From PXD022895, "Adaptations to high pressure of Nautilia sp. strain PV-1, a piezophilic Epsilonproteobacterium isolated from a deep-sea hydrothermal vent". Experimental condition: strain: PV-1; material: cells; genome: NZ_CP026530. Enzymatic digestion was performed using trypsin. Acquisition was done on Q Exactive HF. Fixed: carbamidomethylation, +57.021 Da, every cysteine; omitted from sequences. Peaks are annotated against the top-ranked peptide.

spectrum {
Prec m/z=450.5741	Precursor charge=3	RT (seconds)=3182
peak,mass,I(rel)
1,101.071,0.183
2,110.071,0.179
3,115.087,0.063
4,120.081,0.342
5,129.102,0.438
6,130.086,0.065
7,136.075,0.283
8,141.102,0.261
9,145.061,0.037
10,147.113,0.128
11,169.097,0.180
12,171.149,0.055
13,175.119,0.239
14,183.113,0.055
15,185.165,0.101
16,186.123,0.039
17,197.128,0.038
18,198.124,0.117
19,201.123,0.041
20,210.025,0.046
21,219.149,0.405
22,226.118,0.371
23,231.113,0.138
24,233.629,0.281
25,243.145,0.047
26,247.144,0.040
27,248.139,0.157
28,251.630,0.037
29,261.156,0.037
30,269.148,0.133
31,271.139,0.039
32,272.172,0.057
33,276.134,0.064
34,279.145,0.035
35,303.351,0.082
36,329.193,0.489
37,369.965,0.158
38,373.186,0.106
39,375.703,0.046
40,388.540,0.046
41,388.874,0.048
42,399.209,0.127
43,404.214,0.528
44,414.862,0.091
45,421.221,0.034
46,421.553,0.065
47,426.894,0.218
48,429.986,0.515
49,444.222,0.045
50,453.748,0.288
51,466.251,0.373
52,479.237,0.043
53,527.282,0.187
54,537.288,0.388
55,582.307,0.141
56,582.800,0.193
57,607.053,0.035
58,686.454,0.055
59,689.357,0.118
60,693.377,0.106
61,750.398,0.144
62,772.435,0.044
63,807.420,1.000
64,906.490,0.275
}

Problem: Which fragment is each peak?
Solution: 175.119 -> y1 +R, 272.172 -> y2 +P, 329.193 -> y3 +G, 466.251 -> y4 +H, 233.629 -> y4 2+, 537.288 -> y5 +A, 269.148 -> y5 2+, 693.377 -> y7 +GV, 750.398 -> y8 +G, 375.703 -> y8 2+, 807.420 -> y9 +G, 404.214 -> y9 2+, 906.490 -> y10 +V, 453.748 -> y10 2+, 527.282 -> y11 2+ +F, 426.894 -> y13 3+ +PQ, 169.097 -> b2 +AP, 444.222 -> b4 +QF, 582.800 -> y12-NH3 2+, 279.145 -> b3-H2O, 582.307 -> b6-H2O, 141.102 -> a2, 198.124 -> internal PQ-CO, 219.149 -> internal FV-CO, 226.118 -> internal PQ, 247.144 -> internal FV, 248.139 -> internal QF-CO, 271.139 -> internal VGGG, 276.134 -> internal QF, 373.186 -> internal PQF, 101.071 -> Imm-Q, 110.071 -> Imm-H, 120.081 -> Imm-F

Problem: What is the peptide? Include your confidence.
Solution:
1. APQFVGGGVAHGPR (99%)